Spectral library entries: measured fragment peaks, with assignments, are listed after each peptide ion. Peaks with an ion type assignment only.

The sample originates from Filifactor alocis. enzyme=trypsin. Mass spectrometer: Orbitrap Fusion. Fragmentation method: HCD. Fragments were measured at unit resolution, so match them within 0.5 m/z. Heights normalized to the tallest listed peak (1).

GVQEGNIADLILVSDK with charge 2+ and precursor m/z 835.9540
157.03 0.36 b2
285.14 0.37 b3
349.12 1.00 y3
414.26 0.30 b4
430.25 0.17 y4-H2O
448.20 0.51 y4
561.27 0.59 y5
562.15 0.21 y5 13C
568.14 0.18 b6-NH3
674.39 0.24 y6
681.40 0.13 b7-NH3
698.16 0.13 b7
749.05 0.33 y14-H2O 2+
787.41 0.15 y7
902.44 0.42 y8
903.44 0.16 y8 13C
973.50 0.96 y9
974.44 0.58 y9 13C
1086.53 0.41 y10
1087.68 0.24 y10 13C
1200.56 0.30 y11
1201.53 0.20 y11 13C
1257.55 0.71 y12
1258.54 0.45 y12 13C
1386.62 0.49 y13
1387.61 0.33 y13 13C
Certainty: 99%